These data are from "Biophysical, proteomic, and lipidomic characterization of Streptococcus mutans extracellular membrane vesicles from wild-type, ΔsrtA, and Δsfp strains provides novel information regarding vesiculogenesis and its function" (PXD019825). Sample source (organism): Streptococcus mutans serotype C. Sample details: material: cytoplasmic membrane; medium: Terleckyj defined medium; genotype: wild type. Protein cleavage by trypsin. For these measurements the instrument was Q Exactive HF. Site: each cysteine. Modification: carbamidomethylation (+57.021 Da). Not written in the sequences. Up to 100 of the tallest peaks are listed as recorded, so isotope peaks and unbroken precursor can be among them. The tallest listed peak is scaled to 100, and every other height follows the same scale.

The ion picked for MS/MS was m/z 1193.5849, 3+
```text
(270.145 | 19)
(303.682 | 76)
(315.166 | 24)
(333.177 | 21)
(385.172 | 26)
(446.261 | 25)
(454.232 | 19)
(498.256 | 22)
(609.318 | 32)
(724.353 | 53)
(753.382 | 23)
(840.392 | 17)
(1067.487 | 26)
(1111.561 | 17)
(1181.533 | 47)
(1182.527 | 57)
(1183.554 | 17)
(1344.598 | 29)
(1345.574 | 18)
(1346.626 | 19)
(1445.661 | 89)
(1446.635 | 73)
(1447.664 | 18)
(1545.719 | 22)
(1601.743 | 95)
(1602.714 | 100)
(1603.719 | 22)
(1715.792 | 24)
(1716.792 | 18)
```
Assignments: 333.18 [y3 +EGK]; 446.26 [y4 +L]; 609.32 [y5 +Y]; 724.35 [y6 +D]; 1067.49 [y9 +DID]; 1182.53 [y10 +N[Deamidated]]; 1345.57 [y11 +Y]; 1446.64 [y12 +T]; 1545.72 [y13 +V]; 1602.71 [y14 +G]; 1715.79 [y15 +L]; 498.26 [b5]; 1111.56 [b10]; 315.17 [y3-H2O]; 270.15 [PTA internal]; 385.17 [PTAD internal]; 454.23 [PGIAD internal]; 1603.72 [y14 iso1]; 1716.79 [y15 iso1]
Peptide call: IPTADLEENKPGIADEVALGVTYN[Deamidated]DIDDYLEGK (0.50); IPTADLEENKPGIADEVALGVTYNDIDDYLEGK at M+1 (0.30)